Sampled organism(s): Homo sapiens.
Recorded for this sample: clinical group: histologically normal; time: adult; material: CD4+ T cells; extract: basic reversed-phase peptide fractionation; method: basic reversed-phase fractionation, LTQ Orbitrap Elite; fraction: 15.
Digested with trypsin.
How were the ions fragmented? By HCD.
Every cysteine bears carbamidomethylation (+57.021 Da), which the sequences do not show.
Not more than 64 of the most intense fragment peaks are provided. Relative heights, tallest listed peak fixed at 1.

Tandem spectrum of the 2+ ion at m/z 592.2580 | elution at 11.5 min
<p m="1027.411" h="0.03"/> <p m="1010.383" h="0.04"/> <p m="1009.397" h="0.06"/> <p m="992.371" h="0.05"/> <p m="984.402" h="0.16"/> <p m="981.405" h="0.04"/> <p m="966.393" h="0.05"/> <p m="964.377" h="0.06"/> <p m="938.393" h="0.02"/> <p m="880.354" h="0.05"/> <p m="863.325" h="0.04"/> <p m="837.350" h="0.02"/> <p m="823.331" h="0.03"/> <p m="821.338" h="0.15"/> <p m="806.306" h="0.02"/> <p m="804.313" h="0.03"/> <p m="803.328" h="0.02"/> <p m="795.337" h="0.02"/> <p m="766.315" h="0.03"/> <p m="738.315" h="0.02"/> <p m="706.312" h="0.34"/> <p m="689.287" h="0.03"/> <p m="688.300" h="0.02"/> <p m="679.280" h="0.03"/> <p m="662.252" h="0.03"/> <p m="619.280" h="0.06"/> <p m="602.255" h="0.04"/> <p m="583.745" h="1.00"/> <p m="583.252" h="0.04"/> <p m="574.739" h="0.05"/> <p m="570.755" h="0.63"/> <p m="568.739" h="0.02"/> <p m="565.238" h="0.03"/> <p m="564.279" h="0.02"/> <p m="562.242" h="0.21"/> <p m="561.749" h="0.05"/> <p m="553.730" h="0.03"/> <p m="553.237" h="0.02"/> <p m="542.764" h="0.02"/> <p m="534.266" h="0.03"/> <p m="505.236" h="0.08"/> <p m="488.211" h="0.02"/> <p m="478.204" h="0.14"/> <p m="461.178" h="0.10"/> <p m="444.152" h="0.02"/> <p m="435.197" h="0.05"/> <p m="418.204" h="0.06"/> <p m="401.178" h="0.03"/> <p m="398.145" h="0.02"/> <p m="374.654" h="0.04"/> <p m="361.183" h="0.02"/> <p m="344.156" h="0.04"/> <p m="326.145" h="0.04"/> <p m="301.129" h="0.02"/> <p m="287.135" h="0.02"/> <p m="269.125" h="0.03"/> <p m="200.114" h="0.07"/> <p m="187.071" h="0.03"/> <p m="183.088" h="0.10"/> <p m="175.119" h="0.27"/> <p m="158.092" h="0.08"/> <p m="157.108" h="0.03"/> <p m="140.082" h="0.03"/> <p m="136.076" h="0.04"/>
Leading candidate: (carb)-RYDSNSGGER
Confidence: 0.99
Modifications: carbamylation on the N-terminus; Elemental formula: C45H70N18O20; Share of listed intensity explained: 69%; Organism: Homo sapiens; Neutral mass: 1182.501 Da; Residues whose order the peaks leave open: none
Annotation: 136.076 -> imm. Y, 157.108 -> y1-H2O, 158.092 -> y1-NH3, 175.119 -> y1, 187.071 -> GE internal, 200.114 -> b1, 287.135 -> y2-NH3, 344.156 -> y3-NH3, 361.183 -> y3, 374.654 -> b6-H2O^2, 401.178 -> y4-NH3, 418.204 -> y4, 461.178 -> b3-NH3, 478.204 -> b3, 488.211 -> y5-NH3, 505.236 -> y5, 565.238 -> b4, 583.252 -> p-H2O^2, 583.745 -> p-NH3^2, 602.255 -> y6-NH3, 619.280 -> y6, 662.252 -> b5-NH3, 679.280 -> b5, 688.300 -> y7-H2O, 689.287 -> y7-NH3, 706.312 -> y7, 738.315 -> a6, 766.315 -> b6, 795.337 -> a7, 803.328 -> y8-H2O, 804.313 -> y8-NH3, 806.306 -> b7-NH3, 821.338 -> y8, 823.331 -> b7, 863.325 -> b8-NH3, 880.354 -> b8, 966.393 -> y9-H2O, 981.405 -> a9, 984.402 -> y9, 992.371 -> b9-NH3, 1009.397 -> b9